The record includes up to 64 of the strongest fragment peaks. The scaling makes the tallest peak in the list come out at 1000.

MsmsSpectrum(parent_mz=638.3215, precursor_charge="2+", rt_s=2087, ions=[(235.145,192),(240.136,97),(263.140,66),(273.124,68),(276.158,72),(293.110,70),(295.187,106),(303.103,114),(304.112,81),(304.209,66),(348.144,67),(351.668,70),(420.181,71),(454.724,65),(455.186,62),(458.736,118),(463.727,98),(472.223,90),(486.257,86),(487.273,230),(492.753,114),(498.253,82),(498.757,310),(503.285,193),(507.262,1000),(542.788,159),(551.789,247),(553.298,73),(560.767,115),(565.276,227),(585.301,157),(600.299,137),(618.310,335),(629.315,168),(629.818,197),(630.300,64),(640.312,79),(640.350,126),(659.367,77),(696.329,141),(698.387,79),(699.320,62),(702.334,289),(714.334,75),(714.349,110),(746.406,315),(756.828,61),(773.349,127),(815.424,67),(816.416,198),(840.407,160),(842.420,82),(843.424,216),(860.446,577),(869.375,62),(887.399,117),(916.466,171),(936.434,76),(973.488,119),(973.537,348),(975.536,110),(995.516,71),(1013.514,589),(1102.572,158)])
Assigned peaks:
  860.446 y7
  973.537 y8
  618.310 y5
  746.406 y6
  551.789 y9++
  487.273 y8++
  843.424 y7-NH3
  629.818 parent-H2O++ iso1
  503.285 y4
  629.315 parent-H2O++
  542.788 y9-H2O++
  1102.572 y9
  600.299 y5-H2O
  773.349 b6
  887.399 b7
  303.103 b2
  486.257 y4-NH3
  842.420 y7-H2O
  640.312 b5-H2O
  276.158 y2
  869.375 b7-H2O
Top candidate: (ac)-MEINKDNIEK, confident
Modifications: acetylation on the N-terminus
Bonds covered: 8 of 9
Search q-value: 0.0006

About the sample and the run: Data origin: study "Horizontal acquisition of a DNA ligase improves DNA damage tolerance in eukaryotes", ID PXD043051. This sample is of Adineta vaga origin. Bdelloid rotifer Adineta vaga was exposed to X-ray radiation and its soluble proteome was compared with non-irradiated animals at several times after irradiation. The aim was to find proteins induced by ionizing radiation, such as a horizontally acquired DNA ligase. Recorded for this sample: material: whole animal soluble protein extract. enzyme=trypsin. The experiment used timsTOF Pro as its mass spectrometer.